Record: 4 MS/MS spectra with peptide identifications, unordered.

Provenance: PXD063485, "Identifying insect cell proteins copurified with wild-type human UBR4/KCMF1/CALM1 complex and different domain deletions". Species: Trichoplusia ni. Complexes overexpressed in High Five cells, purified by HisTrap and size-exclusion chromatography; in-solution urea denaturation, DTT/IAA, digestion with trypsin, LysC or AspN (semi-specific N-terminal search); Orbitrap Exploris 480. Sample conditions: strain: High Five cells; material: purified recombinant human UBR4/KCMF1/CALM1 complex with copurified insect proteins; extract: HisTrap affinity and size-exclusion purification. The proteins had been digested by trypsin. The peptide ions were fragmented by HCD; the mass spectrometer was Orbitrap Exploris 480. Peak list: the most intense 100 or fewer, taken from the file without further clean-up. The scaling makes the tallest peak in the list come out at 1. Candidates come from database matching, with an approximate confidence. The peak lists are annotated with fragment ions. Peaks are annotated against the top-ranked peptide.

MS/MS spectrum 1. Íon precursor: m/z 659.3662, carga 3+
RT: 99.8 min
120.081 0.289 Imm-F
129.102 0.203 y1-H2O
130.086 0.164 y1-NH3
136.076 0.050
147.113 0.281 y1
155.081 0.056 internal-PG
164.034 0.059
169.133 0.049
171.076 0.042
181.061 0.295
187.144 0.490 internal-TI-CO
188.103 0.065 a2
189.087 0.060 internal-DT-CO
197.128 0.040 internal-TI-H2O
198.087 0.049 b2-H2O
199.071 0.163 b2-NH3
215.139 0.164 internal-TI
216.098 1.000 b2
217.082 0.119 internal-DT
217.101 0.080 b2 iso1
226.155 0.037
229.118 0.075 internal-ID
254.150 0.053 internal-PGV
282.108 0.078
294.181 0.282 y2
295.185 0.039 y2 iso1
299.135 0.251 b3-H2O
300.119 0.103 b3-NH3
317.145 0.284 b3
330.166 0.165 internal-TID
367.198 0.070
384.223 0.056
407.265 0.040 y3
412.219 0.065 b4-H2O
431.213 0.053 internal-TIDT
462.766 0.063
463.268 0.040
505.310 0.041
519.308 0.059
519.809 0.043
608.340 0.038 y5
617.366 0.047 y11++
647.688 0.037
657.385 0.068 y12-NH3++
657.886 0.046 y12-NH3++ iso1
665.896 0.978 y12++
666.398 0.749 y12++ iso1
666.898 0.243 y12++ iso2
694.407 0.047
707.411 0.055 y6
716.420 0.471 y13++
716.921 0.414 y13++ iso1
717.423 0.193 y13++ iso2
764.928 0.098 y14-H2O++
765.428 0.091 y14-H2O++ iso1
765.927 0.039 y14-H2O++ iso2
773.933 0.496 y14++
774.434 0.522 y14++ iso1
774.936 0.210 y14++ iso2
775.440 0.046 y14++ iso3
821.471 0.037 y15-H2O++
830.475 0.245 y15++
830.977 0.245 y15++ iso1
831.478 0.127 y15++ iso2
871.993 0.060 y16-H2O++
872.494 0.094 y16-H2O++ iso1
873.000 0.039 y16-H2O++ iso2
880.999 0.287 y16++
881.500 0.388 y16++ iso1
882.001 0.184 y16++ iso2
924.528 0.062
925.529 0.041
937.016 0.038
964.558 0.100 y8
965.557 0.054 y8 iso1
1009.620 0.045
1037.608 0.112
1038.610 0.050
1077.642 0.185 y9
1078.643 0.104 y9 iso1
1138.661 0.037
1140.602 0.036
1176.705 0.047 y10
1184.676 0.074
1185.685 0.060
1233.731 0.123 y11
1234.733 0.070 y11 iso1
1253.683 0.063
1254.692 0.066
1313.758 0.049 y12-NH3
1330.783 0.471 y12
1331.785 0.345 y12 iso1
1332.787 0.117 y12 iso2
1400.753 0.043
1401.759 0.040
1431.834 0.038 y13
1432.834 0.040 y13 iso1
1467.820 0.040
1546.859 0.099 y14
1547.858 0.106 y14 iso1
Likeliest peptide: SQTIDTPGVITRVSNLFK - 99%

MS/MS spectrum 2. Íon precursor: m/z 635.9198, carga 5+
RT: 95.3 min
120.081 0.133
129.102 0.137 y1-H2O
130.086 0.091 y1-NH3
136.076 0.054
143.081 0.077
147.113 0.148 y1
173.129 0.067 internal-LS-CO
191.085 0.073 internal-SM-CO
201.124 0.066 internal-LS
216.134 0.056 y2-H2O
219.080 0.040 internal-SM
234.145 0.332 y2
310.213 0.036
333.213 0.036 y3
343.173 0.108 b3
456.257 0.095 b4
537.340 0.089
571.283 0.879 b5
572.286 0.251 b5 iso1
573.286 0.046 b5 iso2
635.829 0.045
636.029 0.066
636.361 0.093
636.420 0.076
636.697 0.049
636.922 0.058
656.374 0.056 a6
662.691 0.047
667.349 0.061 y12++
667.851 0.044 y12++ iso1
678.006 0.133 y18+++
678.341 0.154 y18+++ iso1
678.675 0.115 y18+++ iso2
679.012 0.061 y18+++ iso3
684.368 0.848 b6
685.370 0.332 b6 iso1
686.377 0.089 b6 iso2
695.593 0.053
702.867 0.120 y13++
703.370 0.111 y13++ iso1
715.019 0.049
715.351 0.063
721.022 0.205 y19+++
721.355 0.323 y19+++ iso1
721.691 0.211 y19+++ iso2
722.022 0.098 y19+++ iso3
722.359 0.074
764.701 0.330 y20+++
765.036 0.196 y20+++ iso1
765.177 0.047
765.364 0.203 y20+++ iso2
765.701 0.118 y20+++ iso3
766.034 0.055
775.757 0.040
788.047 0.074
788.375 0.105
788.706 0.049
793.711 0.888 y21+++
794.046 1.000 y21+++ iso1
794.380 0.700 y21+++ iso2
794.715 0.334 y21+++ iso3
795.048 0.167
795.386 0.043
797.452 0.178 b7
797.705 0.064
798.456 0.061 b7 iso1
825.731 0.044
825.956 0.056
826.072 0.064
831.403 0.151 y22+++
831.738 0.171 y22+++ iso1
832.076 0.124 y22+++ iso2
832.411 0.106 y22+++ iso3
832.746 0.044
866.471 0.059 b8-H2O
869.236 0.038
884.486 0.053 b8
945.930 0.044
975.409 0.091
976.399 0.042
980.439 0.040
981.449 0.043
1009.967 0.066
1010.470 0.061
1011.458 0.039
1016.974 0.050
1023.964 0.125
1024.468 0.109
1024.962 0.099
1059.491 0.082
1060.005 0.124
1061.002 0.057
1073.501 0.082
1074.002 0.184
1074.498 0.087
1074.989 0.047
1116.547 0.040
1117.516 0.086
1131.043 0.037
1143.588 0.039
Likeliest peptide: RADIDLLSMEVRC[Carbamidomethyl]PDAC[Carbamidomethyl]VERAVQSAVSK - 99%

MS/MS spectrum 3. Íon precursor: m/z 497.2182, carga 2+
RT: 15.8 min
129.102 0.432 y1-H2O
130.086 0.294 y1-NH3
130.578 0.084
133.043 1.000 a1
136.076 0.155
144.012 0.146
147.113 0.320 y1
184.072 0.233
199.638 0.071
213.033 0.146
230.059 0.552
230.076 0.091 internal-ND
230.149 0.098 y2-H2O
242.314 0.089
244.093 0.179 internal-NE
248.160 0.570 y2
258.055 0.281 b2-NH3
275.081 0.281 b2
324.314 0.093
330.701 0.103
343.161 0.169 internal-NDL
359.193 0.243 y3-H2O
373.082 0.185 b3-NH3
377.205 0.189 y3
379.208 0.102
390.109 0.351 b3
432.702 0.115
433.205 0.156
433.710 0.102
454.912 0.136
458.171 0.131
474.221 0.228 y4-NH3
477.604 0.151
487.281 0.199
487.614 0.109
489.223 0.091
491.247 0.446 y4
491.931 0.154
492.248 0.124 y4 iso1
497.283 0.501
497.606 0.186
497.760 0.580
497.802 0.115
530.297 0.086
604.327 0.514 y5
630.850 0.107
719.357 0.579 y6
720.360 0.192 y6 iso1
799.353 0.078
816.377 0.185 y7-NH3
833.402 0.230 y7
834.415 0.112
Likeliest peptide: C[Carbamidomethyl]NDLNETK - 99%

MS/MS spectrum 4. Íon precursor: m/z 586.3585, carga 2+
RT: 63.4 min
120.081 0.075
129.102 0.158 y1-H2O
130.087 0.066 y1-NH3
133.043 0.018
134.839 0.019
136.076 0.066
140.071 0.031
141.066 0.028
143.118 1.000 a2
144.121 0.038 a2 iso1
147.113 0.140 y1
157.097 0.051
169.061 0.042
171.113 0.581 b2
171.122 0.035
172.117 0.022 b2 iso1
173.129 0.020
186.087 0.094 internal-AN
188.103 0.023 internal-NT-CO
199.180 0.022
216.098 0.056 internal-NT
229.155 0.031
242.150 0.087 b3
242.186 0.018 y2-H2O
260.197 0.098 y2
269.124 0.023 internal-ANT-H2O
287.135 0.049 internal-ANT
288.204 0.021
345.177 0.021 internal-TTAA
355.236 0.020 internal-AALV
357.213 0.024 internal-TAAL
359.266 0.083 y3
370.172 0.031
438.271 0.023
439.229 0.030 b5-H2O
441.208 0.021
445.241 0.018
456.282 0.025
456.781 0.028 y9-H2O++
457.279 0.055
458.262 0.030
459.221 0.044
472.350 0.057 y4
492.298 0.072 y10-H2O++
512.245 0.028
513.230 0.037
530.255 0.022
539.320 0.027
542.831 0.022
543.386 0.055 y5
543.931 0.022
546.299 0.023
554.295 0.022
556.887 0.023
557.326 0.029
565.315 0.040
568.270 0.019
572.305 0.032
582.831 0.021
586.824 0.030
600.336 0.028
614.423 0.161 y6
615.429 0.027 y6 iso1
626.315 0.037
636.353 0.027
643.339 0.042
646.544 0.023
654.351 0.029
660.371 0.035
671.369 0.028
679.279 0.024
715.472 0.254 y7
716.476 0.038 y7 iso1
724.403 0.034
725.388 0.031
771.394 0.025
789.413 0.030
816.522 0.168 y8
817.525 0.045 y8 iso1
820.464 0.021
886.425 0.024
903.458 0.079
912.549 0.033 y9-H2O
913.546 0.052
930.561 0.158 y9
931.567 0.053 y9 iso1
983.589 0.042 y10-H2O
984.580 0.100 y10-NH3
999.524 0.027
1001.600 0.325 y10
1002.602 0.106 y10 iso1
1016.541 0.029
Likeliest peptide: AVANTTAALVLK - 99%